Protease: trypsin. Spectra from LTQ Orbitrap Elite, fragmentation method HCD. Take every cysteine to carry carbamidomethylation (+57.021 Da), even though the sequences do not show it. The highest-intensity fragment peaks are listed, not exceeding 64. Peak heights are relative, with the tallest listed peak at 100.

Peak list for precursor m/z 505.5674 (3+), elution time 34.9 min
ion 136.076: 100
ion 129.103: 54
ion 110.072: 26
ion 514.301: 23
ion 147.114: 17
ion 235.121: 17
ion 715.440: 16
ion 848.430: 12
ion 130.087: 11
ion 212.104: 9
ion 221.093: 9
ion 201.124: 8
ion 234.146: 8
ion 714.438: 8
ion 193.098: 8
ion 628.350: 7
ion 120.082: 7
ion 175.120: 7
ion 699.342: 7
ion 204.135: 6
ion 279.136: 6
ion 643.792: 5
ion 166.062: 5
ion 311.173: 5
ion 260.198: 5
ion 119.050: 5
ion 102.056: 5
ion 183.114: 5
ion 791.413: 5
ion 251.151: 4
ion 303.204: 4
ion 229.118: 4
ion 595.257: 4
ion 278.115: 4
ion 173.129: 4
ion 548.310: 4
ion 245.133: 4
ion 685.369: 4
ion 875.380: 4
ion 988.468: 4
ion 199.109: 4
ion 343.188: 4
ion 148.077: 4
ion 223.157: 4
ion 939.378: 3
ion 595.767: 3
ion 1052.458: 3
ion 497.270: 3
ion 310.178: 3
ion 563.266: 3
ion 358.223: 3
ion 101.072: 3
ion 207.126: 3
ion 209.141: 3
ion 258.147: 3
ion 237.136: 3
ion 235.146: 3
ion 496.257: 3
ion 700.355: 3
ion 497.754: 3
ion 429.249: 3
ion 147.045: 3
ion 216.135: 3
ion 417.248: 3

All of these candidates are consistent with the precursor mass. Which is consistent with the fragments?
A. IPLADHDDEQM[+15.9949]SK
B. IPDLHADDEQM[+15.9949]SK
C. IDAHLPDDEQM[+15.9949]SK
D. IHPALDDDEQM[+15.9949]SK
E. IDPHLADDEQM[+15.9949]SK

Answer: E, IDPHLADDEQM[+15.9949]SK. Series b and y, matched ions: 2 for A, 4 for B, 4 for C, 3 for D and 6 for E.

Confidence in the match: 99%
Fragment ions:
y1-H2O	129.103
imm(H)	110.072
y1	147.114
y1-NH3	130.087
a2	201.124
y2	234.146
y11++	643.792
imm(E)	102.056
b2	229.118
y8-CH4SO	875.380
y9-CH4SO	988.468
y8	939.378
y9	1052.458
imm(Q)	101.072
y2-H2O	216.135
Likely co-fragmented peptide: YGYNPNVGK [z=2] - y2 204.135, b2 221.093, y3 303.204, y4 417.248, y5 514.301, b5 595.257, y7 791.413, y8 848.430